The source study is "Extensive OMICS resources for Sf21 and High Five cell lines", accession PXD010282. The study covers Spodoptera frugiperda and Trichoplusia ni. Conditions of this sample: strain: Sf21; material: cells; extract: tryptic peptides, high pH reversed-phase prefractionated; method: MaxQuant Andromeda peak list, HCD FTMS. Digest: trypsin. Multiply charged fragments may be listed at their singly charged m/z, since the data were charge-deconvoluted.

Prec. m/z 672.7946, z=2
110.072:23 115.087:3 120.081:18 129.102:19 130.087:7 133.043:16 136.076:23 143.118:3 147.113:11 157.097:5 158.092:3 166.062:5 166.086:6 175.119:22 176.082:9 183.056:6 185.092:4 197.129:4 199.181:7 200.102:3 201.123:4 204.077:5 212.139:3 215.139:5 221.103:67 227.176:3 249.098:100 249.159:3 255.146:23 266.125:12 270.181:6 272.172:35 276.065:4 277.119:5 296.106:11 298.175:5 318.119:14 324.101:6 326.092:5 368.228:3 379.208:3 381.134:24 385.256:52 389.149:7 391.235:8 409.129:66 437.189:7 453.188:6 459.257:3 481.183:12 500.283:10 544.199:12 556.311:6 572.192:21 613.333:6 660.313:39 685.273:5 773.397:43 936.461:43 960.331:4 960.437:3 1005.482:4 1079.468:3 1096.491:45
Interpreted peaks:
y1 +R 175.119
y2 +P 272.172
y3 +L 385.256
y4 +D 500.283
y5 +C(+57.02) 660.313
y6 +L 773.397
y7 +Y 936.461
y8 +C(+57.02) 1096.491
b2 +(-17.03)-QH 249.098
b3 +C(+57.02) 409.129
b4 +Y 572.192
b5 +L 685.273
b7 +C(+57.02)D 960.331
y1-NH3 158.092
y2-NH3 255.146
y3-NH3 368.228
y8-NH3 1079.468
a2 221.103
a3 381.134
a4 544.199
internal C(+57.02)D 276.065
internal C(+57.02)Y-CO 296.106
internal C(+57.02)Y 324.101
internal LC(+57.02)D 389.149
imm. H 110.072
imm. C(cam) 133.043
imm. Y 136.076
Ranking: {"(-17.03)-QHC(+57.02)YLC(+57.02)DLPR": "confident, 99%"}
Elemental formula: C57H85N17O17S2
Precursor mass error: -0.3 ppm
Cleavages seen: 8 of 9
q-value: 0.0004
Neutral mass: 1343.575 Da
Order not shown by the fragments: Q1-H2